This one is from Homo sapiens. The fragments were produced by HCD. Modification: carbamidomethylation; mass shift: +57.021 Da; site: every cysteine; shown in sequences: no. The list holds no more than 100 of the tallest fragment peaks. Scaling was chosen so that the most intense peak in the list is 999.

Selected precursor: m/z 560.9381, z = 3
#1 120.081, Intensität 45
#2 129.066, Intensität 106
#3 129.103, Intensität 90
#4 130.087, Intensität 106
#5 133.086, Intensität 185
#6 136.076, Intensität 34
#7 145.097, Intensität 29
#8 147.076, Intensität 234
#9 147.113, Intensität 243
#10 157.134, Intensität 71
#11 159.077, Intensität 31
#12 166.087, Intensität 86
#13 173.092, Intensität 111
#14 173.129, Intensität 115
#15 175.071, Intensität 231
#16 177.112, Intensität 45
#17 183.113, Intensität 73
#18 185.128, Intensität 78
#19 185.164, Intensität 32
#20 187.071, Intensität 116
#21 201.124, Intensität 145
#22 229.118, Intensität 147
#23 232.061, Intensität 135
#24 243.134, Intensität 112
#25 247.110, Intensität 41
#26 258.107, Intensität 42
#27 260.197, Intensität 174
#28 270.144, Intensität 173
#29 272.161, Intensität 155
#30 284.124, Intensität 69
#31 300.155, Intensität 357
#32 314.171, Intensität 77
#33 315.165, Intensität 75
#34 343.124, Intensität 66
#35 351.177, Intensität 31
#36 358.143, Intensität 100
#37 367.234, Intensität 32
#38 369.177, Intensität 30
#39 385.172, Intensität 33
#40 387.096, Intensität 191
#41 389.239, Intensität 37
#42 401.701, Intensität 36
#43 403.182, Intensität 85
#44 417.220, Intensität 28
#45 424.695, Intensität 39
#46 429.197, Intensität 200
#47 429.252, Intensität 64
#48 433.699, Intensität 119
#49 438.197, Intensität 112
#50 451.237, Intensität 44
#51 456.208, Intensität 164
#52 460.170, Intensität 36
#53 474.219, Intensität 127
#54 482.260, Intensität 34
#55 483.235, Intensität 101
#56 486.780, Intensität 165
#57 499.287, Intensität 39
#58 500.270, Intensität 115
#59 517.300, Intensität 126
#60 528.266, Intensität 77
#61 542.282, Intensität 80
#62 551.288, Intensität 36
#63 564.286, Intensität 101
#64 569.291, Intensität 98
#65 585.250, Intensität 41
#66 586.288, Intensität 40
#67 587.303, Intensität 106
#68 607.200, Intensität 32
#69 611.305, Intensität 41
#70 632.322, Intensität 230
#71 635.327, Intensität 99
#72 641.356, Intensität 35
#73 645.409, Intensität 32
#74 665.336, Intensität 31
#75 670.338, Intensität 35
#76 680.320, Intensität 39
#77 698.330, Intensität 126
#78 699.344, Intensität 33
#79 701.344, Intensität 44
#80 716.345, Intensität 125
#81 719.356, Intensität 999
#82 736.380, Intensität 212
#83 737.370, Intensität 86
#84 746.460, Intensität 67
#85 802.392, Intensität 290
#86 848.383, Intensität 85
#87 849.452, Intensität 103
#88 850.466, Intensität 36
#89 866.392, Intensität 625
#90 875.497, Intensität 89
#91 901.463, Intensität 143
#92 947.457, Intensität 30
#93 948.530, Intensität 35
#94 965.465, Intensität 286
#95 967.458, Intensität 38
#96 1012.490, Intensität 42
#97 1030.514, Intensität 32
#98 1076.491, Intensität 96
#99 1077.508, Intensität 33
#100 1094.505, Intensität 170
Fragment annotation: y1-H2O = 129.103, y1-NH3 = 130.087, a2 = 147.076, y1 = 147.113, internal-AL-CO = 157.134, internal-DA-CO = 159.077, internal-SI-CO = 173.129, b2 = 175.071, internal-SI-H2O = 183.113, internal-AL = 185.128, internal-DA = 187.071, internal-SI = 201.124, internal-ID = 229.118, internal-LE = 243.134, internal-VM[Oxidation] = 247.110, internal-QE = 258.107, y2 = 260.197, b3-H2O = 270.144, internal-IDA = 300.155, internal-ALE = 314.171, y6-H2O²⁺ = 351.177, b4-H2O = 385.172, y3 = 389.239, y7-CH4SO²⁺ = 401.701, b4 = 403.182, y7-H2O²⁺ = 424.695, internal-DALE = 429.197, y7²⁺ = 433.699, y8-CH4SO²⁺ = 451.237, b5-H2O = 456.208, internal-SDQE = 460.170, b5 = 474.219, y8²⁺ = 483.235, y4-H2O = 499.287, y4-NH3 = 500.270, y4 = 517.300, b6-H2O = 569.291, b6 = 587.303, y5 = 632.322, b7-H2O = 698.330, y6-H2O = 701.344, b7 = 716.345, y6 = 719.356, y7-CH4SO = 802.392, y7-H2O = 848.383, y7 = 866.392, y8-CH4SO = 901.463, y8-H2O = 947.457, y8 = 965.465, y9-H2O = 1076.491, y9 = 1094.505
Possible sequences: {"SSIDALEVM[Oxidation]SDQELK": 0.99}
Modifications: oxidation on M9 | Molecular formula: C69H117N17O29S | Calculated monoisotopic mass: 1679.7924 Da | Matched intensity: 68% | Bond coverage: 12 of 14 | Species: Homo sapiens | Measured neutral mass: 1679.792 Da | Order not fixed by the main ion series: I3-D4